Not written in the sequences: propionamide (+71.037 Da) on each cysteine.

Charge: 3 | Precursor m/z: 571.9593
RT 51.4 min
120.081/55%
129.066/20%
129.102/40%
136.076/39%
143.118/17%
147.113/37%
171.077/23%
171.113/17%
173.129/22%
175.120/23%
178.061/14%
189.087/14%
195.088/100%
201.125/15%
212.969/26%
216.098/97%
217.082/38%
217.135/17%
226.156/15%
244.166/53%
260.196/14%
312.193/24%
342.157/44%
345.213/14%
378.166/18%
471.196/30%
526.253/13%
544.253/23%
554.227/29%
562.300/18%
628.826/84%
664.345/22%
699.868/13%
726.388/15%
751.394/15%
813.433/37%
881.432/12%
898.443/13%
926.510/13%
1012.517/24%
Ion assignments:
* 147.113 = y1+ +K
* 1012.517 = y10+
* 628.826 = y12++ +PF
* 664.345 = y13++ +A
* 699.868 = y14++ +A
* 217.082 = b2+ +TD
* 129.102 = y1-H2O+
* 189.087 = a2+
* 120.081 = imm F
Peptide matches:
  TDVAAPFGGFKQSGFGK, probability 0.90
Elemental formula: C79H116N20O23 | Calculated monoisotopic mass: 1712.8522 Da | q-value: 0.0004 | Residues whose order the peaks leave open: T1-D2, P6-F7, G8-G16

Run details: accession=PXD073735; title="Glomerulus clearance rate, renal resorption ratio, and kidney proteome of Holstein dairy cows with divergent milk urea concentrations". Species of origin: Bos taurus. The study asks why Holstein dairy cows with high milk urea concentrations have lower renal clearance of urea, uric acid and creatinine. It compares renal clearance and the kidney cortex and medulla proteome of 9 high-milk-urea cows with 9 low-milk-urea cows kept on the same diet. Recorded for this sample: strain: German Holstein; material: kidney cortex and medulla; medium: total mixed ration, 15% crude protein. Enzyme: trypsin. Data acquired on Q Exactive HF.